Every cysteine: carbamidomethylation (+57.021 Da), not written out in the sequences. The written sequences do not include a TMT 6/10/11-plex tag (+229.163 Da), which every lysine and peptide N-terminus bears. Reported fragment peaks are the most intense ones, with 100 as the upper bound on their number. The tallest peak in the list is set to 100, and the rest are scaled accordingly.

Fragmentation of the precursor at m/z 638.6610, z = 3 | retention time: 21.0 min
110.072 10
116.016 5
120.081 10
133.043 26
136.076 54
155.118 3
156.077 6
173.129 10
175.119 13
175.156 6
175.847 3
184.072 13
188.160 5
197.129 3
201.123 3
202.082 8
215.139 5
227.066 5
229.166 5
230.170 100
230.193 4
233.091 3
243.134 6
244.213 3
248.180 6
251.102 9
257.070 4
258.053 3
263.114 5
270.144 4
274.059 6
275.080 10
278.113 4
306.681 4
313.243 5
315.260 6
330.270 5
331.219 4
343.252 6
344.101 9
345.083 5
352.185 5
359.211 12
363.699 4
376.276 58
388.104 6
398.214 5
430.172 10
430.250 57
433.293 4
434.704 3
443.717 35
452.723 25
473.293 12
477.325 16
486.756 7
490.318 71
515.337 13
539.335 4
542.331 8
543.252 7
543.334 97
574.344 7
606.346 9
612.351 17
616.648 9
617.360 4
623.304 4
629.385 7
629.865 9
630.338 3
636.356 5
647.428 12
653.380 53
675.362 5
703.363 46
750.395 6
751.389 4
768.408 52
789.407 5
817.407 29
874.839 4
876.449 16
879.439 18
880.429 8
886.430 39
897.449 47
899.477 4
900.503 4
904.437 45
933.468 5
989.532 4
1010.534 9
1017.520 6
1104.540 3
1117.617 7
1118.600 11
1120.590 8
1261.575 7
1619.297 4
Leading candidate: EAICNSLEDYNK [confident]
PTMs: only the fixed ones | Calculated monoisotopic mass: 1912.9606 Da | Bond coverage: 11 of 11 | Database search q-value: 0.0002 | Protein: Vacuolar protein sorting-associated protein 18 homolog (VPS18, A0A8V0ZV73) | Residues: 803-814 | Organism: Gallus gallus
Interpreted peaks:
- 230.170: tag ion
- 543.334: b3
- 490.318: y2
- 376.276: y1
- 430.250: b2
- 136.076: Imm-Y
- 653.380: y3
- 768.408: y4
- 897.449: y5
- 703.363: b4
- 904.437: b6
- 886.430: b6-H2O
- 817.407: b5
- 133.043: Imm-C(cam)
- 879.439: y5-H2O
- 876.449: a6
- 515.337: a3
- 184.072: internal-NS-H2O
- 359.211: b1
- 473.293: y2-NH3
- 275.080: internal-CN
- 173.129: internal-SL-CO
- 1010.534: y6
- 880.429: y5-NH3
- 202.082: internal-NS
- 243.134: internal-LE
- 750.395: y4-H2O
- 1017.520: b7
- 789.407: a5
- 636.356: y3-NH3
- 215.139: internal-LE-CO
- 989.532: a7
- 331.219: a1
- 278.113: internal-YN
- 201.123: internal-SL

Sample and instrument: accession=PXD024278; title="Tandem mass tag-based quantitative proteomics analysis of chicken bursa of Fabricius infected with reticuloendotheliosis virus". The sample material stems from Gallus gallus. Sample details: strain: specific-pathogen-free chicken; material: bursa of Fabricius; fraction: 5. Enzyme: trypsin. Instrument = Q Exactive Plus; fragmentation = HCD.